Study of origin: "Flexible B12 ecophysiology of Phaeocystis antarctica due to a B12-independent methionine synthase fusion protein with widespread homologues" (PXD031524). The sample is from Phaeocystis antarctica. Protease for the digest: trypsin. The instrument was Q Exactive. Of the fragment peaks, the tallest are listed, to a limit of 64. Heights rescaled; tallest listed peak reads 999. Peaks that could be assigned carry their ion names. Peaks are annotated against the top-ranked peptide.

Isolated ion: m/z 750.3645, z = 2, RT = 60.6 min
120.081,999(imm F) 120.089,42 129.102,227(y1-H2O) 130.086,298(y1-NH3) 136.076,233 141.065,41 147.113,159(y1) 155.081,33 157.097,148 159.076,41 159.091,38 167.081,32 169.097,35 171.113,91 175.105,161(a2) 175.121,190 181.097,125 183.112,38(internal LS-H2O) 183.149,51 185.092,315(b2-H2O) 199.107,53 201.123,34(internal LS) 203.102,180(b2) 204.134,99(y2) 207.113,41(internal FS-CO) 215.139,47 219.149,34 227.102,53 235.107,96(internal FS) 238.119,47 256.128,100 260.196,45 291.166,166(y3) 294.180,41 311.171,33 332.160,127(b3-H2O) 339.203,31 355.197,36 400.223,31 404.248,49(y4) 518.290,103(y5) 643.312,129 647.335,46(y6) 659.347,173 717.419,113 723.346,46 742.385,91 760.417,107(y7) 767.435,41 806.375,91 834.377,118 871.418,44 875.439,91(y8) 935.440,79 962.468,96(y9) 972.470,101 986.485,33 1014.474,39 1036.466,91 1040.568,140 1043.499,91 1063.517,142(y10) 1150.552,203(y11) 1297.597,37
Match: TTFSTSDLENLSGK 99%
Modified residues: none
Molecular formula: C63H102N16O26
Theoretical neutral mass: 1498.7151 Da
Error: -0.4 ppm
Protein: Magnesium-protoporphyrin IX methyltransferase C-terminal domain-containing protein (PANT1444_LOCUS17697, A0A7S0HX88)
Species: Phaeocystis antarctica
Order taken from the database: none
Apparently also in the isolation window: MPSAVGYQPTLATEM(+15.99)GGLQER (3+), giving 659.347 is y6, 806.375 is y7, 834.377 is b8, 1036.466 is y9